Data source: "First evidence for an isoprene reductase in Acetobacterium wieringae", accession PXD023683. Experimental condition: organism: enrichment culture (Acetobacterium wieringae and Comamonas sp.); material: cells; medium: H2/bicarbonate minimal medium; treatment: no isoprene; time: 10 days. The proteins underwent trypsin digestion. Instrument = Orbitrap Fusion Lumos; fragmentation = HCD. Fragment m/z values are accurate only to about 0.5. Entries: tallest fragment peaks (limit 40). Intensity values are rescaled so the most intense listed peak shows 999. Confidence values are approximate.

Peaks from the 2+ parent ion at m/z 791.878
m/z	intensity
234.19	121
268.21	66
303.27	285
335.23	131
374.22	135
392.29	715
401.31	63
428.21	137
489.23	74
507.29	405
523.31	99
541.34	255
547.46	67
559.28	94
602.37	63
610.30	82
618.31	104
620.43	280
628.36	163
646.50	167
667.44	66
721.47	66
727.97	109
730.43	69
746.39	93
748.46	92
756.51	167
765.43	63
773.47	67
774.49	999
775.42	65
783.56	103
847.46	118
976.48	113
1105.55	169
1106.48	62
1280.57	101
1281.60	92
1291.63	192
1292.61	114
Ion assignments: 303.27 y2 | 401.31 y3-NH3 | 489.23 y8++ | 547.46 y4 | 618.31 y5 | 646.50 y10++ | 727.97 y11++ | 746.39 y6 | 847.46 y7 | 976.48 y8 | 1105.55 y9 | 1106.48 y9 M+1 | 1280.57 b10 | 1281.60 b10 M+1 | 1291.63 y10 | 1292.61 y10 M+1
Potential peptides:
- KYWEETKAEDQR [very high, 99%]
Chemical formula: C69H103N19O24
Matched intensity: 30%
Backbone bonds with an ion: 9 of 11
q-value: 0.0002
Observed mass: 1581.741 Da
Residues the ladder does not order: E9-D10, Q11-R12